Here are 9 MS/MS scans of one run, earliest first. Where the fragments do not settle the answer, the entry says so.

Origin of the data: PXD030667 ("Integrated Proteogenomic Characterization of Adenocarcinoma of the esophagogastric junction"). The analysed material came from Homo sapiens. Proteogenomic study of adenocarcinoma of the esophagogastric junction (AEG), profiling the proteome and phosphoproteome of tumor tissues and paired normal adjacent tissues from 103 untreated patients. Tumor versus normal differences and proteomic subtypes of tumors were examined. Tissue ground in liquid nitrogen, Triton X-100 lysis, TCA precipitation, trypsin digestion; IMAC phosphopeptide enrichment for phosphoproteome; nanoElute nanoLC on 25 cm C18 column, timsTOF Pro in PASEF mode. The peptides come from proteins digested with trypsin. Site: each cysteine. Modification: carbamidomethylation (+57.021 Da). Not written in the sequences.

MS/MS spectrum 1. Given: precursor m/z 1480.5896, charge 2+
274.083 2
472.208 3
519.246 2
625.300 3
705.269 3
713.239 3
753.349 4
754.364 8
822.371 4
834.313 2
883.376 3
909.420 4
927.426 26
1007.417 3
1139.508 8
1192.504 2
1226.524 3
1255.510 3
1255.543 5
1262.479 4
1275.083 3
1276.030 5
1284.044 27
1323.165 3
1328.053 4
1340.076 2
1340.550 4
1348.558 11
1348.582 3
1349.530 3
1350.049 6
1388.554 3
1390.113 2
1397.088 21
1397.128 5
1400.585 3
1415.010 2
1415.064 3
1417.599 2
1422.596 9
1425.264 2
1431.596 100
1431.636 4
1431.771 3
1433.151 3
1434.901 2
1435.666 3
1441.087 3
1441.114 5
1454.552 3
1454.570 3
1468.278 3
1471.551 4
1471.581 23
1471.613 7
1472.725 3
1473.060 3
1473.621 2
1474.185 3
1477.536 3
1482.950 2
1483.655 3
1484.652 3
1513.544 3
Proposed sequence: S(+79.97)PEGPREEEAAGGEEESPDSSPHGEASR [90%]
Chemical formula: C114H175N36O55P; Matched intensity: 62%; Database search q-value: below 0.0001; Protein match: Chloride intracellular channel protein 6 (CLIC6, Q96NY7); Protein positions: 377-404
Peak identities:
ion	m/z
y5	519.246
y7	753.349
y9	927.426
y11	1139.508
y12	1226.524
y14	1484.652
y24++	1255.543
y25++	1284.044
y26++	1348.558
y27++	1397.088
b26++	1350.049
y8-H2O	822.371
y9-H2O	909.420
y26-NH3++	1340.076
y27-NH3++	1388.554
b12-H3PO4	1192.504
parent-H3PO4++	1431.596
parent-H2O++	1471.581

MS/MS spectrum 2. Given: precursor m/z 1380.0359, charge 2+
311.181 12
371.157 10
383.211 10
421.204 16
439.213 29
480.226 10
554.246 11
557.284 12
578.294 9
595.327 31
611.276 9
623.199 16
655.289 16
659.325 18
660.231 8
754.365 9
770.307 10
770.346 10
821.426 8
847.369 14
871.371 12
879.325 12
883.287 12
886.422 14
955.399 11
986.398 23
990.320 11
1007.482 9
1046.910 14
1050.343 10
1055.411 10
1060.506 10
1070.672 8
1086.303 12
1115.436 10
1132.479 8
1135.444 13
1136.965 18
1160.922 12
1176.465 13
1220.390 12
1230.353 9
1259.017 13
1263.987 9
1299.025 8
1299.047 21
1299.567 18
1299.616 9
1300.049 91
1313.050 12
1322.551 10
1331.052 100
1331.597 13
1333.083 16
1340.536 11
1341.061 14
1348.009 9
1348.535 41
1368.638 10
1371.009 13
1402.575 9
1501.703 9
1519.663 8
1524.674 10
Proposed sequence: GLM(+15.99)AGGRPEGQYS(+79.97)EDEDTDTDEYK [85%]
Chemical formula: C109H164N29O51PS; Matched intensity: 36%; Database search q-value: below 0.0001; Protein match: Chaperone Ric-8A (RIC8A, Q9NPQ8); Protein positions: 424-447
Peak identities:
ion	m/z
y3	439.213
y4	554.246
y5	655.289
y6	770.307
y7	871.371
y8	986.398
y9	1115.436
b7	659.325
b21++	1160.922
y3-H2O	421.204
y20-H3PO4++	1136.965
b7-CH4SO	595.327
b9-CH4SO	821.426
b22-H3PO4++	1176.465
parent-H3PO4++	1331.052
parent-H2O++	1371.009
int GRP	311.181

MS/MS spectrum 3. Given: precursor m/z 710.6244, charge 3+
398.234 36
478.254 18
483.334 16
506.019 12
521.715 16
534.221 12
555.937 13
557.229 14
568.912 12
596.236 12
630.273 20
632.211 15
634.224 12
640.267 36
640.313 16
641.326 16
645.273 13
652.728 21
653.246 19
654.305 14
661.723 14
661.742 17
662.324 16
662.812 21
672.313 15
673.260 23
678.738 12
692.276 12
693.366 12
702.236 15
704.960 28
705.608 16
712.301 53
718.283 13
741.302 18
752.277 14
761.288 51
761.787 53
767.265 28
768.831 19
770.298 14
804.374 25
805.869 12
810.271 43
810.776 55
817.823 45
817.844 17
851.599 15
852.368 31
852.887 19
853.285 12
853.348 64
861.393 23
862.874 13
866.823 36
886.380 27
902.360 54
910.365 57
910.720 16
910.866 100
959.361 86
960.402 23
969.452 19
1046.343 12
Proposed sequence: LVNALSEDTGHS(+79.97)SYPS(+79.97)HR [30%]; or LVNALSEDTGHSS(+79.97)YPS(+79.97)HR [20%]; or LVNALSEDT(+79.97)GHSSYPS(+79.97)HR [10%]; or LVNALSEDTGHS(+79.97)S(+79.97)YPSHR [10%]
Peak identities under the best match:
ion	m/z
y11++	702.236
y13++	810.271
y14++	866.823
y16++	959.361
b4	398.234
y4-H3PO4	478.254
y5-H3PO4	641.326
y11-H3PO4++	653.246
y13-H3PO4++	761.288
y14-H3PO4++	817.823
y15-H3PO4++	853.348
y16-H3PO4++	910.365
b14-H2O++	768.831
b15-NH3++	817.844
parent-NH3+++	704.960
y13-H3PO4++ iso1	761.787
y13++ iso1	810.776
y16-H3PO4++ iso1	910.866

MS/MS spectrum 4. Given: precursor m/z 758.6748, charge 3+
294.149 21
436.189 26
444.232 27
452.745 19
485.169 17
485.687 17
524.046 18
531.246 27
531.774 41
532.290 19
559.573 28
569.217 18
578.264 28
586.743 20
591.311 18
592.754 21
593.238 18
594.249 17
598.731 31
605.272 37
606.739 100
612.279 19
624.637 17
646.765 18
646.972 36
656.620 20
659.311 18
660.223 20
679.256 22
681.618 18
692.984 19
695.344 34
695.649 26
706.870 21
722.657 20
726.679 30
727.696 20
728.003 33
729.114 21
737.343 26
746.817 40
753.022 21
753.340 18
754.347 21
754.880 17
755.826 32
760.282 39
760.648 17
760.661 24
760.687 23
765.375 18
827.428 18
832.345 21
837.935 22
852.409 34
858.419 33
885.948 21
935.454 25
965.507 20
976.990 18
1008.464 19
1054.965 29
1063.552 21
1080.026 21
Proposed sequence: S(+79.97)HSPAHASNVGSPLSSPLSSM(+15.99)K [75%]; or SHS(+79.97)PAHASNVGSPLSSPLSSM(+15.99)K [10%]
Protein match: Mineralocorticoid receptor (NR3C2, P08235); Protein positions: 248-269
Peak identities under the best match:
ion	m/z
y2	294.149
y7	765.375
y8	852.409
y9	965.507
y10++	531.774
b12++	606.739
b9-H3PO4++	436.189
b13-NH3++	646.765
b15-NH3++	746.817
parent-CH4SO+++	737.343
int PAHASN	578.264

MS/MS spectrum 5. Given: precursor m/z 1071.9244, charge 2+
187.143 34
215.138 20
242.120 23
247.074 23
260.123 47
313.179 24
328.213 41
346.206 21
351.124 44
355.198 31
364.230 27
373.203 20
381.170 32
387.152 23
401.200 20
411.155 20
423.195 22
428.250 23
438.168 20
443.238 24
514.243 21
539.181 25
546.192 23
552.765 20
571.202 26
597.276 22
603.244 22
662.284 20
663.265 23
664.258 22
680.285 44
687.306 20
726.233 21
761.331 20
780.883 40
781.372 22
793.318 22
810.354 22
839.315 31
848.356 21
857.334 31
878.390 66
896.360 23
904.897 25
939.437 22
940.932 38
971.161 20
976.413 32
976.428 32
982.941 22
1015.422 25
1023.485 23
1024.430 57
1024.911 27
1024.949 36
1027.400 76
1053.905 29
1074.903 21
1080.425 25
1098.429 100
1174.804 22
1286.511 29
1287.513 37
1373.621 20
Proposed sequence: SATLSST(+79.97)ESTASEMQEEM(+15.99)K [35%]; or SATLSS(+79.97)TESTASEMQEEM(+15.99)K [30%]; or SATLS(+79.97)STESTASEMQEEM(+15.99)K [25%]
Protein match: A-kinase anchor protein 12 (AKAP12, Q02952); Protein positions: 640-658
Peak identities under the best match:
ion	m/z
y3	423.195
y5	680.285
y8	1027.400
y9	1098.429
y11	1286.511
b3	260.123
b4	373.203
b8	857.334
y5-H2O	662.284
y5-NH3	663.265
y6-H2O	793.318
y9-H2O	1080.425
b4-H2O	355.198
b8-H2O	839.315
y11 iso1	1287.513

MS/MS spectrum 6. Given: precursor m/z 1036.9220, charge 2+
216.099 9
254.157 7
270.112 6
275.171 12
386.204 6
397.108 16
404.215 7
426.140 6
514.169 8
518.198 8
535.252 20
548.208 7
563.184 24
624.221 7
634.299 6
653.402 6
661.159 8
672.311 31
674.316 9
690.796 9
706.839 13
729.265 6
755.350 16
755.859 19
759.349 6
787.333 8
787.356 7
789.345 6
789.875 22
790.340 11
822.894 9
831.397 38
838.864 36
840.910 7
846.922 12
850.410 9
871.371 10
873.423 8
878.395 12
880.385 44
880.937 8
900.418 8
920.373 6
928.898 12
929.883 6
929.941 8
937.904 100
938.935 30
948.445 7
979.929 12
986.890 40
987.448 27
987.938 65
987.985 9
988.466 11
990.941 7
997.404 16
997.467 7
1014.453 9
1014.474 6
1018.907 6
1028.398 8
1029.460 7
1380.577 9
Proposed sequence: SQT(+79.97)PS(+79.97)PSTLNIDHMEQK [90%]; or S(+79.97)QTPS(+79.97)PSTLNIDHMEQK [5%]
Chemical formula: C79H131N23O36P2S; Matched intensity: 38%; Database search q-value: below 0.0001; Protein match: Ral GTPase-activating protein subunit alpha-1 (RALGAPA1, Q6GYQ0); Protein positions: 1000-1016
Peak identities under the best match:
ion	m/z
y2	275.171
y3	404.215
y4	535.252
y5	672.311
y6	787.333
y7	900.418
y8	1014.474
y12++	706.839
y13++	790.340
y14++	838.864
b2	216.099
b3	397.108
b5	661.159
y3-H2O	386.204
y14-H3PO4++	789.875
y15-H3PO4++	880.385
y15-H2O++	920.373
b5-H3PO4	563.184
parent-H3PO4++	987.938
parent-NH3++	1028.398

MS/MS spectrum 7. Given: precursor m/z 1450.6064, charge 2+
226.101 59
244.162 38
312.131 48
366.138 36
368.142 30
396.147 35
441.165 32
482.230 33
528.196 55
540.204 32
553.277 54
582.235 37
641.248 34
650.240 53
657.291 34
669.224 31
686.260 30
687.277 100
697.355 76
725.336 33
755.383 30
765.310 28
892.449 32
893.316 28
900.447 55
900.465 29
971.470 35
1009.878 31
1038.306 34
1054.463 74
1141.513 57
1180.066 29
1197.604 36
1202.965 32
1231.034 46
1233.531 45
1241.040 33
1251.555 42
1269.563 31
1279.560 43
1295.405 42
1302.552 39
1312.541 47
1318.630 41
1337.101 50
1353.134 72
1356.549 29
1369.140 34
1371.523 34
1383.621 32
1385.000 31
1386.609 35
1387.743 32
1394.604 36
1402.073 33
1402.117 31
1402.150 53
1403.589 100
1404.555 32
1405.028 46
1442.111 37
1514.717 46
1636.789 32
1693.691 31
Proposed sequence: SHSESASPSALSS(+79.97)SPNNLS(+79.97)PTGWSQPK [30%]; or SHSESASPSALSSS(+79.97)PNNLS(+79.97)PTGWSQPK [25%]; or SHSESASPSALS(+79.97)SSPNNLS(+79.97)PTGWSQPK [15%]; or SHSESASPSALSS(+79.97)S(+79.97)PNNLSPTGWSQPK [5%]
Peak identities under the best match:
ion	m/z
y2	244.162
y8	900.447
b3	312.131
b4	441.165
b5	528.196
b7	686.260
b11	1054.463
b8-H2O	765.310
b15-H3PO4	1394.604

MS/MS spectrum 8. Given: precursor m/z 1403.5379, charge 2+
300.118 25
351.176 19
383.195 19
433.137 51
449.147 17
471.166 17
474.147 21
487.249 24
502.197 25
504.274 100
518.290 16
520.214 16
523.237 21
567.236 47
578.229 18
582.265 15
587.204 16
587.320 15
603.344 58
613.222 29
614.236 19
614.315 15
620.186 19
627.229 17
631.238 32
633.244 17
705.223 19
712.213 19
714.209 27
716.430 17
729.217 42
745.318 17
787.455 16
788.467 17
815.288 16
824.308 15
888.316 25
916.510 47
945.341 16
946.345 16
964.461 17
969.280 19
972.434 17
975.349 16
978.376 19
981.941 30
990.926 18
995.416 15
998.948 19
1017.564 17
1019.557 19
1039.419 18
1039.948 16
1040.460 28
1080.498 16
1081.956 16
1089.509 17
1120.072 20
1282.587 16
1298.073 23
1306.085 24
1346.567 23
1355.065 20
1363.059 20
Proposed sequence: M(+15.99)SES(+79.97)PTPCSGSS(+79.97)FEETEALVNTAAK [30%]; or M(+15.99)SES(+79.97)PTPCSGS(+79.97)SFEETEALVNTAAK [20%]; or M(+15.99)S(+79.97)ESPTPCSGSS(+79.97)FEETEALVNTAAK [15%]; or M(+15.99)S(+79.97)ESPTPCSGS(+79.97)SFEETEALVNTAAK [10%]
Peak identities under the best match:
ion	m/z
y5	504.274
y6	603.344
y7	716.430
y8	787.455
y9	916.510
y10	1017.564
y18++	990.926
b6	729.217
y5-NH3	487.249
y21-H3PO4++	1089.509
b3-CH4SO	300.118
b4-H3PO4	433.137
b6-H3PO4	631.238
b8-H3PO4	888.316
b9-H3PO4	975.349

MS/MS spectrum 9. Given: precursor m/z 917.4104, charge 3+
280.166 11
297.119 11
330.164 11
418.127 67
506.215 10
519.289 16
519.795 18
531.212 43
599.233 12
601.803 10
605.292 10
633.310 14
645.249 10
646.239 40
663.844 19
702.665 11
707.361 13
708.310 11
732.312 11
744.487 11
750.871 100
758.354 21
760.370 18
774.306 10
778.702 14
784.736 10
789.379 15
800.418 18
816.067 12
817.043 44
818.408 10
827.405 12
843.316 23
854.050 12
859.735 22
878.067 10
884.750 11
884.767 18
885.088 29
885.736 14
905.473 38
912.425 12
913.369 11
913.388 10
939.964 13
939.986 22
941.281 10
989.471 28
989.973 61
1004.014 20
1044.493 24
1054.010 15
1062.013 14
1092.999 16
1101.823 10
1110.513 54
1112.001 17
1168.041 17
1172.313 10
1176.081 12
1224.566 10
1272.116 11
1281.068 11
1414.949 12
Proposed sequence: (+42.01)-MEDLDQS(+79.97)PLVSSSDSPPRPQPAFK [90%]
Chemical formula: C115H181N30O44PS; Matched intensity: 49%; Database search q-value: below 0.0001; Protein match: Reticulon-4 (RTN4, Q9NQC3); Protein positions: 1-24
Peak identities:
ion	m/z
y9++	519.289
y12++	663.844
y13++	707.361
y14++	750.871
y15++	800.418
y17++	905.473
y20++	1110.513
y22++	1224.566
y23+++	859.735
b3	418.127
b4	531.212
b5	646.239
b6	774.306
b7	941.281
y18-H3PO4++	939.986
y19-H3PO4++	1004.014
y19-NH3++	1044.493
b7-H3PO4	843.316
parent-H3PO4+++	884.750
y9++ iso1	519.795
parent-H3PO4+++ iso1	885.088